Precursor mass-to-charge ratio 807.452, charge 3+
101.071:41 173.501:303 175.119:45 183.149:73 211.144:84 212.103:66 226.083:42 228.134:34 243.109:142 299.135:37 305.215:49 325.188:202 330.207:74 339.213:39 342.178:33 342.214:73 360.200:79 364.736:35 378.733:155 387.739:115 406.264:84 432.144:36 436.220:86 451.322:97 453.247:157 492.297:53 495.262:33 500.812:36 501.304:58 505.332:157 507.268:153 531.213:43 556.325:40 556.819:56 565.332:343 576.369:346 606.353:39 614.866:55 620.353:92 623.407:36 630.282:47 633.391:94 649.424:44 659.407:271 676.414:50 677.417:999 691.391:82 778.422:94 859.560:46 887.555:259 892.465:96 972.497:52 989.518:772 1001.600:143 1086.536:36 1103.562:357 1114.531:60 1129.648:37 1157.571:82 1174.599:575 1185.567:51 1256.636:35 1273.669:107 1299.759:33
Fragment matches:
101.071 imm(Q)
228.134 internal GGL
305.215 whole tag
325.188 internal GGLP
330.207 y3-H2O^2
339.213 y3^2
342.178 internal QVGG
378.733 y4-H2O^2
387.739 y4^2
451.322 y1
492.297 y7-H2O^2
501.304 y7^2
606.353 y9-NH3^2
614.866 y9^2
659.407 y3-H2O
677.417 y3
887.555 y5
1001.600 y7
Suggested sequence: [TMTpro]-GEEVVLTC[Carbamidomethyl]QVGGLPEPK[TMTpro] - 90%
Mods: a TMTpro tag on the N-terminus, carbamidomethylation on C8 and a TMTpro tag on K17 | Calculated monoisotopic mass: 2419.3278 Da | Bond coverage: 6 of 16 | From protein: Obscurin-like protein 1 (Obsl1, D3YYU8) | Taxon: Mus musculus | Order taken from the database: G1-C8, Q9-V10, E15-P16

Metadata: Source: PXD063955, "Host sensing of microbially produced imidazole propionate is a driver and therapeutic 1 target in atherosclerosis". The specimen is from Mus musculus. enzyme=trypsin. Mass spectrometer Orbitrap Fusion, fragmentation HCD.